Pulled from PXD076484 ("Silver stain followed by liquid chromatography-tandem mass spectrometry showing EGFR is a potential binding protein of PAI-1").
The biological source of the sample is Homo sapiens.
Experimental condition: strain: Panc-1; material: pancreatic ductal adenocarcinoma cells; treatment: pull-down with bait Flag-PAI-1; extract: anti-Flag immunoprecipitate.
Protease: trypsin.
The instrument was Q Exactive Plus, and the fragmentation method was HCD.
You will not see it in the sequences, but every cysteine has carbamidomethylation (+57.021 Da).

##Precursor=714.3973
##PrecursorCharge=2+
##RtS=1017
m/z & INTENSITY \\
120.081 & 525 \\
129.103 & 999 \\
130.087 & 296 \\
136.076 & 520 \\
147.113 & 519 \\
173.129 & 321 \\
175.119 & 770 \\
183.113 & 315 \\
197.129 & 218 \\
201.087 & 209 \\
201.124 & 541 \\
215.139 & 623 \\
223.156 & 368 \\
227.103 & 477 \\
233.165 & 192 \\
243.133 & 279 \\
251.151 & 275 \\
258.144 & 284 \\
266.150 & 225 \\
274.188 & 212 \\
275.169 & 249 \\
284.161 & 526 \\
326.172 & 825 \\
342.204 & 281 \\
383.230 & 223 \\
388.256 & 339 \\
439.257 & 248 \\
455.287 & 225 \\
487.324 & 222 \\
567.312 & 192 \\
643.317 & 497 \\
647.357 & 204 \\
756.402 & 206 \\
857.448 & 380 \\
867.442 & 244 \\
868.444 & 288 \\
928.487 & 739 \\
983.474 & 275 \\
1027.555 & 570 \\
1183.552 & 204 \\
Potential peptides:
1) VTTVVATLGQGPER (99%)
PTMs: none
Molecular formula: C61H106N18O21
Intensity explained: 34%
Bond coverage: 7 of 13
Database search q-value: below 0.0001
Protein: Glycogen synthase kinase-3 alpha (GSK3A, P49840)
Organism: Homo sapiens
What each peak is: a2 (173.129) | y1 (175.119) | b2-H2O (183.113) | b2 (201.124) | b3-H2O (284.161) | b4-H2O (383.230) | y6 (643.317) | y7 (756.402) | y8 (857.448) | y9 (928.487) | y10 (1027.555)